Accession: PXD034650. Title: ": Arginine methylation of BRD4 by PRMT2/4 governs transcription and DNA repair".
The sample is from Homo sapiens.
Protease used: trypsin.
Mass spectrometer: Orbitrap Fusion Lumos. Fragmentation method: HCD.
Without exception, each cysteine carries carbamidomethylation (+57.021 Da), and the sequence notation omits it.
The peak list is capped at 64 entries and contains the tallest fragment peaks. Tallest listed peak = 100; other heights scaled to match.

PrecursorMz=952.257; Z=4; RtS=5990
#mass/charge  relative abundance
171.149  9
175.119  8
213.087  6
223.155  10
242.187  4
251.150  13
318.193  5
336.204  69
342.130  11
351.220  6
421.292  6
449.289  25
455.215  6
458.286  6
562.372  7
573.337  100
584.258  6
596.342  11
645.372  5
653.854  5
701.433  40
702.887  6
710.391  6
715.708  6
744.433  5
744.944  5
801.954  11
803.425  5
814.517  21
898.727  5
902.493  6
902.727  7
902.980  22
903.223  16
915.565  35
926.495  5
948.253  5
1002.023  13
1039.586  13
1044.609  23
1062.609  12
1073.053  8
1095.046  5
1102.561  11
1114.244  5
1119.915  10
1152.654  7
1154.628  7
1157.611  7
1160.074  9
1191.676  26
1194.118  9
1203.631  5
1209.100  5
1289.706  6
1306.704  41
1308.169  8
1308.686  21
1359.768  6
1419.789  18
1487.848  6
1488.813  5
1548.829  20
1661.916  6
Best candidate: VVHIIQSREPSLKN[+0.9840]SNPDEIEIDFETLKPSTLR
Certainty: 95%
Lower-ranked matches: nothing close
Modifications: deamidation on N14 | Theoretical neutral mass: 3804.9898 Da | Bond coverage: 20 of 32 | Source protein: Bromodomain-containing protein 4 (BRD4, O60885) | Position in protein: 633-665 | Order not fixed by the main ion series: Q6-E9, P10-L12, S15-N16, P17-E19, P29-L32
Fragment assignments: 171.149 is a2, 175.119 is y1, 213.087 is int. PD, 223.155 is int. HI-CO, 242.187 is int. LK, 251.150 is int. HI, 318.193 is b3-H2O, 336.204 is b3, 342.130 is int. PDE, 351.220 is y6++, 421.292 is a4, 449.289 is b4, 455.215 is int. PDEI, 458.286 is y8++, 562.372 is b5, 573.337 is y5, 584.258 is int. PDEIE, 596.342 is y10++, 653.854 is y11++, 701.433 is y6, 715.708 is b19+++, 744.433 is b13++, 801.954 is b14++, 814.517 is y7, 902.493 is b16++, 902.727 is y31++++, 902.980 is y31++++ isotope, 903.223 is y31++++ 2nd isotope, 915.565 is y8, 1002.023 is y17++, 1044.609 is y9, 1062.609 is b9, 1073.053 is b19++, 1102.561 is y19++, 1119.915 is y29+++, 1157.611 is y30+++, 1160.074 is y20++, 1191.676 is y10, 1194.118 is b21++, 1306.704 is y11, 1308.169 is b23++, 1359.768 is b12, 1419.789 is y12, 1548.829 is y13, 1661.916 is y14